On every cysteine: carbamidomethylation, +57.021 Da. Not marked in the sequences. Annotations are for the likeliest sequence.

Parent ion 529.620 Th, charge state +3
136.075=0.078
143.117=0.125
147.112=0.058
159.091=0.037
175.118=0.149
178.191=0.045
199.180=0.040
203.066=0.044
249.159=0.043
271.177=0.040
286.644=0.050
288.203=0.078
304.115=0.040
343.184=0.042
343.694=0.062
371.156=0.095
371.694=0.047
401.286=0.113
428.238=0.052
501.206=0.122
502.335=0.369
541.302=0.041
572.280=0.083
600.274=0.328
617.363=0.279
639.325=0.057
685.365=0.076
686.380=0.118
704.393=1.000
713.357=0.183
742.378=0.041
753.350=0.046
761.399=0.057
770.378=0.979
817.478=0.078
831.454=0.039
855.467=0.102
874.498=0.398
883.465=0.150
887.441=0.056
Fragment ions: 175.118 is y1 +R; 288.203 is y2 +I; 401.286 is y3 +L; 502.335 is y4 +T; 617.363 is y5 +D; 704.393 is y6 +S; 817.478 is y7 +I; 874.498 is y8 +G; 501.206 is b4; 600.274 is b5 +V; 713.357 is b6 +L; 770.378 is b7 +G; 883.465 is b8 +I; 271.177 is y2-NH3; 686.380 is y6-H2O; 343.694 is y6-H2O^2+; 753.350 is b7-NH3; 572.280 is a5; 685.365 is a6; 855.467 is a8; 203.066 is int SD; 304.115 is int SDT
Interpretation: NDRDVLGISDTLIR, firm
Modifications: none; Formula: C66H115N21O24; Cleavages seen: 10 of 13; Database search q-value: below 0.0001; Source protein: Cystathionine gamma-lyase (CTH, P32929); Protein positions: 362-375; Precursor neutral mass: 1585.838 Da; Order not shown by the fragments: N1-D4

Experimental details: This sample is of Homo sapiens origin. Sample details: material: retinal pigment epithelium, organelle-enriched fraction; clinical group: early AMD (Minnesota Grading System stage 2). enzyme=trypsin. Instrument for these spectra: Orbitrap Fusion Lumos.